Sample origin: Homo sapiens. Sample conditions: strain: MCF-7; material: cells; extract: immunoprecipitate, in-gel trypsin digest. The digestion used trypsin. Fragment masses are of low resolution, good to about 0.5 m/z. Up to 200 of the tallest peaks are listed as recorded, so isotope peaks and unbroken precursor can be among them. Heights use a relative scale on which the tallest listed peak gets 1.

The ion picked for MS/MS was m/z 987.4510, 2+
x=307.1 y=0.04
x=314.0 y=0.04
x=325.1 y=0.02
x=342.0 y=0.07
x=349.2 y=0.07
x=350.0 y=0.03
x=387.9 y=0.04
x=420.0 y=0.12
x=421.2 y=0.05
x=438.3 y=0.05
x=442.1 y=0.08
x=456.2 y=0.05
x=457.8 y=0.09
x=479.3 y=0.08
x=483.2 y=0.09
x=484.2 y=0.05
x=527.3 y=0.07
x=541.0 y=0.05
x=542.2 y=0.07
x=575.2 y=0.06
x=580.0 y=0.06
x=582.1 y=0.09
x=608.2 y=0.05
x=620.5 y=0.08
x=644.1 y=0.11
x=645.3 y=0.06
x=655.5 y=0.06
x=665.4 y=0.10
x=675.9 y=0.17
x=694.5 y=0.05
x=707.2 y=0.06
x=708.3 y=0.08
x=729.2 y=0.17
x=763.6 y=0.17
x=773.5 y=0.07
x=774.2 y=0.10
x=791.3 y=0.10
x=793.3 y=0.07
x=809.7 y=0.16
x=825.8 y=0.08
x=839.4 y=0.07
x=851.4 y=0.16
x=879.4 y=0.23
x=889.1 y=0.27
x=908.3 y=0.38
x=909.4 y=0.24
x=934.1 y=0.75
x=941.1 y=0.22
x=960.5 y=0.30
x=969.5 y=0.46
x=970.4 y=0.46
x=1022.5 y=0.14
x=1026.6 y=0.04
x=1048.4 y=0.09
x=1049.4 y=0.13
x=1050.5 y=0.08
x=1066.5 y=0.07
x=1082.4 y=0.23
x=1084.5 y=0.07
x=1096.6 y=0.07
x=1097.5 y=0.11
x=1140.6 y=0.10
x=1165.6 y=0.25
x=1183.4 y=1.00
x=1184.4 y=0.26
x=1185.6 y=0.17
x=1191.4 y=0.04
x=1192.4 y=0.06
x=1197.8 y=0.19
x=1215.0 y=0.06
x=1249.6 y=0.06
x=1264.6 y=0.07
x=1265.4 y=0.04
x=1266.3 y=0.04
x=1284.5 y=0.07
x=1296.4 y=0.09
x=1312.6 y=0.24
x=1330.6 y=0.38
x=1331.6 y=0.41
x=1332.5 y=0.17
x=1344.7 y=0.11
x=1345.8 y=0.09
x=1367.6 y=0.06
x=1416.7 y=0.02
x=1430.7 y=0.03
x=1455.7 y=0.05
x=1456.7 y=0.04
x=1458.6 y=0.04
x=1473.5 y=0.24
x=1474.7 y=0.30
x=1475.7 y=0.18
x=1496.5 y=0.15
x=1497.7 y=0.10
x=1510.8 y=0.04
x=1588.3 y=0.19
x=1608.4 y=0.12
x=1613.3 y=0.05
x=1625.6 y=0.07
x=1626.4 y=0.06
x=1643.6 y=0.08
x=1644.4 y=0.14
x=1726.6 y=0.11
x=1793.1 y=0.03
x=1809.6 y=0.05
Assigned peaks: y3 = 349.2; y8 = 851.4; y9 = 908.3; y11 = 1082.4; y12 = 1183.4; y13 = 1330.6; y14 = 1473.5; y16 = 1643.6; y17 2+ = 879.4; b4 = 387.9; b6 = 644.1; b7 = 791.3; b15 = 1496.5; b16 = 1625.6; b17 = 1726.6; y13-H2O = 1312.6; b3-NH3 = 314.0; b5-H2O = 483.2; b7-NH3 = 774.2; b10-H2O = 1048.4; b10-NH3 = 1049.4; b12-H2O = 1192.4; b13-NH3 = 1264.6; b18-H2O = 1809.6; b6 M+1 = 645.3; y9 M+1 = 909.4; b10-NH3 M+1 = 1050.5; y12 M+1 = 1184.4; b13-NH3 M+1 = 1265.4; b15 M+1 = 1497.7; b16 M+1 = 1626.4
Top hit: SENGLE[Methyl]FTSSGSANTETTK, 90%
Mods: methylation on E6
Theoretical neutral mass: 1972.8862 Da
Share of listed intensity explained: 37%
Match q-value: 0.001
Protein match: Non-selective voltage-gated ion channel VDAC1 (VDAC1, P21796)
Location: 35-53
Measured neutral mass: 1972.887 Da